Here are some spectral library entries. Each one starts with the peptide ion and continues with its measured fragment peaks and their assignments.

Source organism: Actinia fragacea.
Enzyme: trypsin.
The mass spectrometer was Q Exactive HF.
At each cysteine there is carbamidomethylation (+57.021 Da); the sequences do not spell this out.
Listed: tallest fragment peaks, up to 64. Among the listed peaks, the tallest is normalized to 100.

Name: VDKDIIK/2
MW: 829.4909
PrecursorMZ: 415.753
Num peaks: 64
105.07 57
110.07 18
120.08 21
126.05 10
129.10 81 y1-H2O
130.09 54 y1-NH3
136.08 22
147.11 74 y1
154.05 10
158.09 11
169.10 18
171.15 10
175.12 67
181.06 19
185.16 9
187.11 16 a2
189.09 33
199.07 11
201.12 11
210.04 37
215.10 15 b2
216.10 30
217.08 18
225.10 15
226.12 11
227.10 12
229.12 9
244.13 17
244.16 24
245.17 24
260.20 18 y2
308.70 8 y5++
314.10 14
331.12 29
344.97 11
345.97 11
355.20 8
357.21 22 y6-H2O++
359.15 16 int DKD
363.18 11
366.22 26 y6++
370.17 17
373.21 66
373.28 14 y3
387.20 79
458.22 18 b4
470.30 14 y4-H2O
472.24 30 int DKDI
488.31 18 y4
490.26 12
500.28 51
557.32 17
571.31 27 b5
585.32 17
588.31 12
603.30 11
607.31 10
615.31 78
616.40 47 y5
619.26 13
632.30 8
726.34 21
731.43 100 y6
732.35 10
Confidence: 99%

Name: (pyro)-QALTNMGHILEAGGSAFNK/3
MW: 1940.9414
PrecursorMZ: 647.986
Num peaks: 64
102.05 15 immonium E
110.07 14 immonium H
120.08 20 immonium F
129.07 8 int AG
129.10 31 y1-H2O
130.09 7 y1-NH3
147.11 17 y1
155.08 11 a2
183.08 13 b2
187.14 18 int LT-CO
195.09 21 int GH
197.13 8 int LT-H2O
215.14 22 int LT
216.10 15 int TN
226.12 13
243.13 9 int LE
244.13 11 y2-NH3
255.11 8
261.15 44 y2
268.16 16 a3
296.16 29 b3
308.17 15 int GHI
326.13 17 int MGH
379.20 30 b4-H2O
397.21 42 b4
408.22 33 y3
409.68 10 b8-H2O++
433.22 31
439.21 10 int MGHI
440.17 10 int NMGH
466.72 8 b9-NH3++
479.26 21 y4
493.24 15 b5-H2O
511.25 10 b5
525.26 7
550.29 8
553.25 12
566.29 14 y5
587.78 8 b11-NH3++
622.32 8 y12++
623.31 39 y6
642.28 14 b6
650.83 8 y13++
651.33 8 y13++ isotope
654.30 12
680.33 100 y7
716.35 13 y14++
751.37 69 y8
765.36 7
767.38 7
773.37 19 y15++
795.37 9
808.38 9
823.90 26 y16++
836.37 37 b8
862.40 10 y9-H2O
880.41 57 y9
896.42 8
932.43 7 b9-NH3
949.45 56 b9
993.50 47 y10
1062.53 28 b10
1106.57 19 y11
1191.57 31 b11
Confidence: 99%

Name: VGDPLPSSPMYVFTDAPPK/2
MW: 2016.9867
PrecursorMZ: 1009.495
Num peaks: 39
115.09 15
134.14 8
141.31 8
154.82 10
173.08 11
183.15 32 int PL-CO
191.94 10
202.90 8
210.80 15
210.82 10
211.14 33 int PL
270.11 12 int GDP
272.12 31 b3
301.40 8
338.06 9
340.18 24
341.22 39 y3
369.17 34 b4
412.25 30 y4
454.26 19 a5
482.26 50 b5
527.28 11 y5
768.87 27 y14++
769.86 9
775.39 16 y7
782.32 12
827.08 9
938.26 12
977.43 11
1126.49 13
1145.67 10
1196.52 16
1214.19 10
1265.61 36 y11
1353.63 12
1439.68 14 y13
1536.73 94 y14
1537.73 100 y14 isotope
1752.20 12
Confidence: 90%

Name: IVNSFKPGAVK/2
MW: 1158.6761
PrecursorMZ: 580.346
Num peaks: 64
104.05 5
120.08 7 immonium F
129.10 17 y1-H2O
130.09 13 y1-NH3
136.08 1
147.11 23 y1
174.09 3 int NS-CO
185.16 100 a2
202.08 8 int NS
210.66 3
213.16 36 b2
214.12 7 int VN
226.12 4 int PGA
228.17 2 y2-H2O
246.18 8 y2
276.17 5 int FK
297.19 5
301.15 2 int VNS
309.19 2 b3-H2O
317.22 2 y3
325.19 10 int PGAV
327.20 8 b3
331.14 3 int NSF-H2O
349.15 8 int NSF
354.21 5 int KPGA
374.24 2 y4
396.22 3 b4-H2O
414.23 3 b4
417.25 8 y8++
430.21 2
453.28 13
465.26 4 y9-H2O++
465.76 7 y9-NH3++
471.29 73 y5
474.27 29 y9++
501.28 1
514.80 3 y10-H2O++
515.29 5 y10-NH3++
523.80 27 y10++
529.29 1
533.31 2 a5
561.30 2 b5
571.34 1 prec-H2O++
571.83 2 prec-NH3++
588.31 2
599.39 18 y6
600.34 1
687.38 3
702.36 5
746.45 15 y7
784.40 2
801.42 10
819.43 3
833.49 28 y8
900.49 2
914.51 4 b9
929.52 4 y9-H2O
930.51 14 y9-NH3
947.53 78 y9
958.50 2
1013.58 3 b10
1029.57 3 y10-NH3
1046.60 11 y10
1057.56 2
Confidence: 99%

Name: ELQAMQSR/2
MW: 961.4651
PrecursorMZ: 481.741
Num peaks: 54
101.07 42 immonium Q
102.05 11 a1
104.05 10 immonium M
110.07 12
112.09 4 immonium R-NH3
120.08 11
120.61 4
129.07 9
129.10 27
130.09 9
136.06 10
136.07 17
141.06 5
146.30 5
147.11 12
156.08 6
158.09 7 y1-NH3
160.67 5
175.12 17 y1
189.63 5
197.13 49
201.12 5
207.11 5
210.56 21
214.50 4
215.14 56 a2
225.12 21 b2-H2O
240.13 6
242.15 9 int LQ
243.13 10 b2
262.15 25 y2
314.11 5
323.17 8
351.16 7
351.67 32 y6-H2O++
353.18 36 b3-H2O
353.22 6
364.41 5
373.18 11 y3-NH3
390.21 34 y3
419.40 5
424.22 7 b4-H2O
504.22 6 y4-NH3
521.25 60 y4
586.69 4
592.28 100 y5
647.07 5
679.31 5
702.33 6 y6-H2O
703.32 30 y6-NH3
720.34 58 y6
721.41 6
734.72 5
834.45 5
Confidence: 99%